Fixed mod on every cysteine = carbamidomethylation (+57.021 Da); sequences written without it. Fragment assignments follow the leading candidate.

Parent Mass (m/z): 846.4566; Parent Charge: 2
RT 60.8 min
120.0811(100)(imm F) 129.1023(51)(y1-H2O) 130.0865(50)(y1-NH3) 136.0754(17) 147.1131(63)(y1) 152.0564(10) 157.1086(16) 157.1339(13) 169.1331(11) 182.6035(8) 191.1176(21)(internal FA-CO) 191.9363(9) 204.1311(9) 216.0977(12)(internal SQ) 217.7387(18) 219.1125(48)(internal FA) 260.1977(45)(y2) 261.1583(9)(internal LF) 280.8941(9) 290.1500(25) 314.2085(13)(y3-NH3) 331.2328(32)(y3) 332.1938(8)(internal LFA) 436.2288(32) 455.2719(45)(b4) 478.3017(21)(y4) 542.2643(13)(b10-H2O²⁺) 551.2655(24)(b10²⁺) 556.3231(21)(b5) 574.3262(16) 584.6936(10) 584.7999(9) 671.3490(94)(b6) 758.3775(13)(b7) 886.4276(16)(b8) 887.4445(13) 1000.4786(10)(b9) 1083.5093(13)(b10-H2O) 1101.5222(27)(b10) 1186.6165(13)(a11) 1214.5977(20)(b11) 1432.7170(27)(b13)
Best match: RQAVTN[Deamidated]SQNTLFAIK [firm]
PTMs: deamidation on N6
Chemical formula: C73H122N22O24
Calculated mass: 1690.9002 Da
Mass error: -0.9 ppm
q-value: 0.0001
Source protein: Chaperone protein DnaK (dnaK, B4F2V5)
Location: 56-70
Precursor neutral mass: 1690.899 Da

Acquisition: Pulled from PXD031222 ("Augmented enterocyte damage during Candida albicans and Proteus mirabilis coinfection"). The study's record names Candida albicans and Proteus mirabilis HI4320. Sample conditions: strain: HI4320; medium: KBM cell culture medium; treatment: none (unconditioned medium); time: 5 h. Protease: trypsin. These spectra were measured on Q Exactive HF.